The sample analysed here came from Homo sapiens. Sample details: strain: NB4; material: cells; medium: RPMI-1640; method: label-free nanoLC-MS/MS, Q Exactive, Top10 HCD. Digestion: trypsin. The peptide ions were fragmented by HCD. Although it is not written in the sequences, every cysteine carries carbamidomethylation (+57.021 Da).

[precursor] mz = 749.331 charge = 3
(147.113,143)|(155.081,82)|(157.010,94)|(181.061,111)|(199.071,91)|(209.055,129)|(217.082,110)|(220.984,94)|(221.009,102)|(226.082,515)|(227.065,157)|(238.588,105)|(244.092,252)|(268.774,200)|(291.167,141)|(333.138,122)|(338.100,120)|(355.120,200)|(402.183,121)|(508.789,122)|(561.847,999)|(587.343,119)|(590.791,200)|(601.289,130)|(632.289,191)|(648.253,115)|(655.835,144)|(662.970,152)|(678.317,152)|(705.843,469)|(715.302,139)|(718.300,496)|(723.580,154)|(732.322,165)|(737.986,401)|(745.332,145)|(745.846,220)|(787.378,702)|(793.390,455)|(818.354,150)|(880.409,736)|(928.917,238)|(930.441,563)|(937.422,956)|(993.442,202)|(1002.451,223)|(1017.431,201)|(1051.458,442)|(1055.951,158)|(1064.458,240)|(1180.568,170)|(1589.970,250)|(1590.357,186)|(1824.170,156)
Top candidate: ENENGEYTEHLHSASCQIK (confidence 0.85); else anything else (confidence 0.15)
PTMs: only the fixed ones | Elemental formula: C92H140N28O36S | Matched intensity: 49%
Explained peaks:
* 937.42 = y16 2+
* 880.41 = y15 2+
* 787.38 = y13 2+
* 930.44 = y8
* 226.08 = b2-H2O
* 718.30 = b12-H2O 2+
* 705.84 = y12 2+
* 793.39 = y7
* 244.09 = b2
* 928.92 = y16-NH3 2+
* 993.44 = y17-NH3 2+
* 590.79 = y10 2+
* 355.12 = b3-H2O
* 1180.57 = y10
* 227.07 = b2-NH3
* 147.11 = y1
* 402.18 = internal-CQI